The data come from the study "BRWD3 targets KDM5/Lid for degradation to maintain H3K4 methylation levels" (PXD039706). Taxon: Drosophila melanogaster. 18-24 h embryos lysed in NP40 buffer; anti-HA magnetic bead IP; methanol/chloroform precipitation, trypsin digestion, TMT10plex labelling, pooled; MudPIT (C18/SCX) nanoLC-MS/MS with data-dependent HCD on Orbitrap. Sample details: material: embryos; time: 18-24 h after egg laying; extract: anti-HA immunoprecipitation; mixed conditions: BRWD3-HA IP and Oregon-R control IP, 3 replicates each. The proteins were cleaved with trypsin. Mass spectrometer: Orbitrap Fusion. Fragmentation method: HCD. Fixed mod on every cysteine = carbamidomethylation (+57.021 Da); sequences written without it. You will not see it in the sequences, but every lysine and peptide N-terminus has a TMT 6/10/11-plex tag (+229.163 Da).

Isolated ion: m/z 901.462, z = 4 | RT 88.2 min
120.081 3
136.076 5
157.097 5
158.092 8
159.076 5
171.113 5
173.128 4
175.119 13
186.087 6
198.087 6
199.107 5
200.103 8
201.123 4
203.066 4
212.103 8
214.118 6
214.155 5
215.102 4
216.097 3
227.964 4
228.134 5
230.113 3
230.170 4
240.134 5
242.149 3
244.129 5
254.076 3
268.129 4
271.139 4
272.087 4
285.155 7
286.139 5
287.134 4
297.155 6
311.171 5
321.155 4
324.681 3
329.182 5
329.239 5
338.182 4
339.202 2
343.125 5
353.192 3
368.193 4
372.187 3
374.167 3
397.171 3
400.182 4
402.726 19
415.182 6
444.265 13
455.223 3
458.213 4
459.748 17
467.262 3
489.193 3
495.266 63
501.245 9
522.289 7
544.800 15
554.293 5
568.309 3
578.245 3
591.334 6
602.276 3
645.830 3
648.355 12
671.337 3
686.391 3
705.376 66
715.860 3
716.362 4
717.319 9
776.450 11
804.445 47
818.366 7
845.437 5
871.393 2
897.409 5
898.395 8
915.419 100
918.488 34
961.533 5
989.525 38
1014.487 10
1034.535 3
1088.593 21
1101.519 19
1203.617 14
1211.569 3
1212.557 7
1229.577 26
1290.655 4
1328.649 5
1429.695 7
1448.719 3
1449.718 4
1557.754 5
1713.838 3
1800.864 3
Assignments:
| m/z | ion |
|---|---|
| 175.119 | y1 +R |
| 338.182 | y2 +Y |
| 501.245 | y3 +Y |
| 717.319 | y5 +SE |
| 818.366 | y6 +T |
| 915.419 | y7 +P |
| 458.213 | y7²⁺ |
| 1014.487 | y8 +V |
| 1101.519 | y9 +S |
| 1229.577 | y10 +Q |
| 1328.649 | y11 +V |
| 1429.695 | y12 +T |
| 1557.754 | y13 +Q |
| 1713.838 | y15 +GV |
| 1800.864 | y16 +S |
| 1449.718 | y27²⁺ |
| 329.239 | b1 +V |
| 444.265 | b2 +D |
| 591.334 | b3 +F |
| 648.355 | b4 +G |
| 705.376 | b5 +G |
| 804.445 | b6 +V |
| 918.488 | b7 +N |
| 989.525 | b8 +A |
| 1088.593 | b9 +V |
| 1203.617 | b10 +D |
| 1290.655 | b11 +S |
| 1448.719 | b13 +SA |
| 158.092 | y1-NH3 |
| 321.155 | y2-NH3 |
| 897.409 | y7-H2O |
| 898.395 | y7-NH3 |
| 1211.569 | y10-H2O |
| 1212.557 | y10-NH3 |
| 776.450 | a6 |
| 961.533 | a8 |
| 157.097 | int. GV |
| 159.076 | int. SA |
| 171.113 | int. AV |
| 173.128 | int. LS-CO |
| 186.087 | int. NA |
| 198.087 | int. QS-H2O |
| 199.107 | int. PT |
| 200.103 | int. AQ |
| 201.123 | int. LS |
| 203.066 | int. DS |
| 212.103 | int. QT-H2O |
| 214.118 | int. VN |
| 214.155 | int. QL-CO |
| 215.102 | int. VD |
| 216.097 | int. QS |
| 228.134 | int. VQ |
| 230.113 | int. QT |
| 242.149 | int. QL |
| 244.129 | int. SGV |
| 271.139 | int. GVN |
| 285.155 | int. VNA |
| 286.139 | int. AVD |
| 287.134 | int. SAQ |
| 311.171 | int. VQT-H2O |
| 329.182 | int. VQT |
| 372.187 | int. SGVQ |
| 374.167 | int. SSAQ |
| 400.182 | int. NAVD |
| 415.182 | int. PTSE |
| 578.245 | int. PTSEY |
| 120.081 | F immonium |
| 136.076 | Y immonium |
| 230.170 | whole tag |
Putative IDs:
* VDFGGVNAVDSSAQLLSGVQTVQSVPTSEYYR (prob. 99%)
Modified residues: only the fixed ones
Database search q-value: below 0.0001
From protein: Fondue, isoform B (fon, Q9VIX7)
Species: Drosophila melanogaster
Precursor neutral mass: 3601.819 Da
Order not fixed by the main ion series: S12-A13, Q14-L16, G18-V19, S28-E29